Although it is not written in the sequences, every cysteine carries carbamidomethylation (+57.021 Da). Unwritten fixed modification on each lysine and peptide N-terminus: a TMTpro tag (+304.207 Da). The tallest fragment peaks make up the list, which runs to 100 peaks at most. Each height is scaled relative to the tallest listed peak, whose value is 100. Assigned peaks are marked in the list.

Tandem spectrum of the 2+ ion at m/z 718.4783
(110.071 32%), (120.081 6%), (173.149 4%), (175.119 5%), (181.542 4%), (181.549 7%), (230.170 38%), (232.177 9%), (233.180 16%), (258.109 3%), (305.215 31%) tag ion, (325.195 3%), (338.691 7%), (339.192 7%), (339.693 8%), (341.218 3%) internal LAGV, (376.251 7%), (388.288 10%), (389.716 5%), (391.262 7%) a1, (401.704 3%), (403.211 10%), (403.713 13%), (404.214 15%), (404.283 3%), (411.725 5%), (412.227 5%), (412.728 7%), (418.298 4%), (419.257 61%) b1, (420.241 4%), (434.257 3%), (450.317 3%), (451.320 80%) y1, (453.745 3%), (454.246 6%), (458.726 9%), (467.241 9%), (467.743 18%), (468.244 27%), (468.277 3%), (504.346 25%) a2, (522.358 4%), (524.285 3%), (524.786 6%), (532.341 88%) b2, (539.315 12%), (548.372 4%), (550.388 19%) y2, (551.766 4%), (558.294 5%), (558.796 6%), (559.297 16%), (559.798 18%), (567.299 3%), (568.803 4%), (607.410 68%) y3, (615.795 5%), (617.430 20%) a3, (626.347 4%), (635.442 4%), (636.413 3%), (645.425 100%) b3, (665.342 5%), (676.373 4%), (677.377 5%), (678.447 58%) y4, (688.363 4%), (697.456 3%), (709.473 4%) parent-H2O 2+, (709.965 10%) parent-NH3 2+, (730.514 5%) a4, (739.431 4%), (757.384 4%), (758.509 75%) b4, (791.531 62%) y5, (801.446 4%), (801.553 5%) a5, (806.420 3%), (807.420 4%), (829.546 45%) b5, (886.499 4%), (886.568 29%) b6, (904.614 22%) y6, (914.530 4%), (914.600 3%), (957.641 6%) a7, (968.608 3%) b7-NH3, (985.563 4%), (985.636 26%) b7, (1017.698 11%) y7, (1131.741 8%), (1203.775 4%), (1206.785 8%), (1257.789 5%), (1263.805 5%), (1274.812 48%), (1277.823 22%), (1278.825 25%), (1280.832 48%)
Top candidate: NLILAGVK
ID confidence: 0.99
Modified residues: only the fixed ones
Calculated mass: 1434.9419 Da
Error: +0.1 ppm
Explained intensity: 57%
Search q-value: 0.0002
Protein: SUMO-activating enzyme subunit 1 (Sae1, Q9R1T2)
Protein positions: 58-65
Taxon: Mus musculus
Stretches of unproven order: none

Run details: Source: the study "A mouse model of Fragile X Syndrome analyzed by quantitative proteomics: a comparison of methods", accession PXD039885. Organism of origin: Mus musculus. Recorded for this sample: material: cerebellum; tmt mix: wild type and Fmr1 knockout. Protease: trypsin. Instrument and fragmentation method: Orbitrap Eclipse, HCD.